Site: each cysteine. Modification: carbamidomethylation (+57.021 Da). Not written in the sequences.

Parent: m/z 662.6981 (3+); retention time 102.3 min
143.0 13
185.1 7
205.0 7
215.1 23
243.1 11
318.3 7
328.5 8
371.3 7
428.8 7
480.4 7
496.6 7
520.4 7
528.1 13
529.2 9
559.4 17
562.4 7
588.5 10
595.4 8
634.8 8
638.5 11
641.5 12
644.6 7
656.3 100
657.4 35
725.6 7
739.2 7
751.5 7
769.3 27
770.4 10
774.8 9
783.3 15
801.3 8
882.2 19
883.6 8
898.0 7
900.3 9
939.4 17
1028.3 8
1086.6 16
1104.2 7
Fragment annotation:
| m/z | ion |
|---|---|
| 215.1 | a2 |
| 243.1 | b2 |
| 328.5 | y6^2+ |
| 559.4 | y5 |
| 634.8 | y12-18^2+ |
| 656.3 | y6 |
| 657.4 | y6 iso1 |
| 769.3 | y7 |
| 770.4 | y7 iso1 |
| 783.3 | b8-18 |
| 801.3 | b8 |
| 900.3 | b9 |
| 939.4 | y9 |
| 1086.6 | y10 |
Assignment: EIAVTADTVFGIIPPDLSK
Reliability: highly likely
Chemical formula: C91H148N20O29
Precursor error: +0.2 ppm
Bond coverage: 7 of 18
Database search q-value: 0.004
Protein match: Polysaccharide pyruvyl transferase CsaB (csaB, E8RK74)
Location: 157-175
Neutral mass: 1985.072 Da
Order not shown by the fragments: E1-I2, A3-T8, G11-I12, P15-K19

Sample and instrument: Sample: Filifactor alocis. Conditions of this sample: material: cells; medium: fastidious anaerobe agar; time: 3 days; extract: tryptic digest (PreOmics iST). Protein digestion was performed with trypsin. Data were collected with HCD fragmentation on Orbitrap Fusion. Fragment m/z values are accurate only to about 0.5.